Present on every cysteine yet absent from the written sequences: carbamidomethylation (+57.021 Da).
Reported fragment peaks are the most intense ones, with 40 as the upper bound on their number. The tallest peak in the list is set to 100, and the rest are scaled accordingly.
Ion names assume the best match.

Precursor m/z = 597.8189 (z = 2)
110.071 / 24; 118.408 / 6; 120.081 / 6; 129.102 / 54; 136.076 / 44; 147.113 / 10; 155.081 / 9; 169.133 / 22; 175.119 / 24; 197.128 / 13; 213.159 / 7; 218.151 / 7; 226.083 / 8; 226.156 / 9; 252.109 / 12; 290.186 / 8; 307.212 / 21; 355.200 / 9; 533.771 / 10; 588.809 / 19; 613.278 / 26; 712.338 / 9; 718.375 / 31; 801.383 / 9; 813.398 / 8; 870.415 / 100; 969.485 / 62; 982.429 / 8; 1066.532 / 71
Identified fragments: 175.119 -> y1 +R, 613.278 -> y5, 712.338 -> y6 +V, 813.398 -> y7 +T, 870.415 -> y8 +G, 969.485 -> y9 +V, 1066.532 -> y10 +P, 533.771 -> y10^2, 226.156 -> b2 +KP, 307.212 -> b3-H2O, 588.809 -> prec-H2O^2, 169.133 -> int(PV-CO), 197.128 -> int(PV), 355.200 -> int(PVGT), 136.076 -> imm. Y
Possible identities:
  KPVGTVSYMGR, almost certain
Formula: C52H87N15O15S | Intensity explained: 69% | Bonds covered: 7 of 10 | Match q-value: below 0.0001 | Order not shown by the fragments: S7-G10

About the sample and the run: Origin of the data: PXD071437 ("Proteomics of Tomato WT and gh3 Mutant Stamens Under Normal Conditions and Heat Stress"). Source species: Solanum lycopersicum. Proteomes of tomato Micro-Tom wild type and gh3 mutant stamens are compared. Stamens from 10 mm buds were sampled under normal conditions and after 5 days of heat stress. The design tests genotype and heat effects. Proteins were subjected to digestion with trypsin. For these measurements the instrument was Q Exactive.